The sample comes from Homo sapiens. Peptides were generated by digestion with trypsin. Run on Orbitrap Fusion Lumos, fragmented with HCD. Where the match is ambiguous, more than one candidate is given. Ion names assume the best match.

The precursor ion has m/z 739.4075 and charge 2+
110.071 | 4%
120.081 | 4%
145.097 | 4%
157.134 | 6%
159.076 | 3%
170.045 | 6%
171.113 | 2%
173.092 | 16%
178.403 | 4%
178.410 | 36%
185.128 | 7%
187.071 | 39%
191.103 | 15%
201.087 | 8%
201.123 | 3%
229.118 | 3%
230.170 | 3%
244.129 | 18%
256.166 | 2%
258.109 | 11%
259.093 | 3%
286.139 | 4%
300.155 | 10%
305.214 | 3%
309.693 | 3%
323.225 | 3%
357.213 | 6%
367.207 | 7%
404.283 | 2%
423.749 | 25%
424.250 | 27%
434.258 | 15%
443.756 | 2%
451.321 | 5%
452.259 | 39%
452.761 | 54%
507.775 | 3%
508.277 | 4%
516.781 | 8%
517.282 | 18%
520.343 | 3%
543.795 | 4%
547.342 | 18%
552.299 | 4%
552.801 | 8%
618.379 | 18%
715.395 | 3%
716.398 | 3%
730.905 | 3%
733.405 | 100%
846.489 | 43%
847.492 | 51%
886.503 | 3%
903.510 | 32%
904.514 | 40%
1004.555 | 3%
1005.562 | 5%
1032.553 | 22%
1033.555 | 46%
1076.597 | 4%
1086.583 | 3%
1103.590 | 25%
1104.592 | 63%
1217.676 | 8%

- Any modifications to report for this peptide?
  Yes, it bears a TMTpro tag on the N-terminus.

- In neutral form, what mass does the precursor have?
  From (m/z − 1.00728) × 2 we get 1476.800 Da.

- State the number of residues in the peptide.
  12 amino acid residues.

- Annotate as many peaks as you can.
  191.10 -> y2 +TA; 434.26 -> b1 +(tmtpro)-E; 547.34 -> b2 +I; 618.38 -> b3 +A; 733.41 -> b4 +D; 846.49 -> b5 +L; 903.51 -> b6 +G; 1032.55 -> b7 +E; 1103.59 -> b8 +A; 173.09 -> y2-H2O; 244.13 -> y3-H2O; 357.21 -> y4-H2O; 715.40 -> b4-H2O; 1004.56 -> a7; 256.17 -> int(ALA); 258.11 -> int(GEA); 286.14 -> int(DLG); 300.16 -> int(IAD); 305.21 -> tag ion

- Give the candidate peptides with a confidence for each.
  (tmtpro)-EIADLGEALATA (confident, 99%)

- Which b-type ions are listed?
  b1, b2, b3, b4, b5, b6, b7 and b8.

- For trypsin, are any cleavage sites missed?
  Missed sites: 0.